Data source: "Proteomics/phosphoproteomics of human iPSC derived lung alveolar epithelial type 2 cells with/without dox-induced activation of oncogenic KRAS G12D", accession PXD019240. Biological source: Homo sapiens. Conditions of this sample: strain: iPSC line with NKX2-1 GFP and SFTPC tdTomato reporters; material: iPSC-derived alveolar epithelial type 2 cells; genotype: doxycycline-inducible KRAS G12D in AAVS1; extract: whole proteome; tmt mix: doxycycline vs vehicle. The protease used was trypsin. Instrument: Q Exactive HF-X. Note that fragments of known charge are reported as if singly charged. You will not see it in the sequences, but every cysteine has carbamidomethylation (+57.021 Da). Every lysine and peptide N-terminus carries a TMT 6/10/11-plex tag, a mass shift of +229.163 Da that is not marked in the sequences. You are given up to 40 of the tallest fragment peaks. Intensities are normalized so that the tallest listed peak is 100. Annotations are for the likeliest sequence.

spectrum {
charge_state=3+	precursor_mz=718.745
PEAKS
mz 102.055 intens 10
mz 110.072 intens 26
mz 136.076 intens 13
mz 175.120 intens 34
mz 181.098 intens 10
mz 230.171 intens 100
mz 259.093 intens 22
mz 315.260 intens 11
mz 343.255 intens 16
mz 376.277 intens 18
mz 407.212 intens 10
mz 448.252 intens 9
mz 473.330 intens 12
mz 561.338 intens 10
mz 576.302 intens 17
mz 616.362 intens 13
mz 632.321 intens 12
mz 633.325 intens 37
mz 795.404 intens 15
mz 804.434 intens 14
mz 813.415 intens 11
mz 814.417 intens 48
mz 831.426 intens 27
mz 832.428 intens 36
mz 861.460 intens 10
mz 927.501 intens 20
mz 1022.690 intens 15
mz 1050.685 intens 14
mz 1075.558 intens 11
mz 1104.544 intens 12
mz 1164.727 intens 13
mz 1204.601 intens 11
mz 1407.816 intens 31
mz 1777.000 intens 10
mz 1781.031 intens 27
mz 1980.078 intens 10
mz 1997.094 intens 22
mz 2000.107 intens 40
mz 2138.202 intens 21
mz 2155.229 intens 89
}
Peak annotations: 102.055 -> Imm-E, 110.072 -> Imm-H, 175.120 -> y1, 230.171 -> intact tag, 315.260 -> a1, 343.255 -> b1, 448.252 -> y4, 561.338 -> y5, 861.460 -> y7, 1022.690 -> a5, 1050.685 -> b5, 1104.544 -> y9, 1164.727 -> b6, 1407.816 -> b8
Matches:
1. IVKNHNENWLSVSR (99%)
PTMs: only the fixed ones; Elemental formula: C90[13C]8H158N26[15N]2O26; Calculated mass: 2153.2111 Da; Organism: Homo sapiens; Observed mass: 2153.213 Da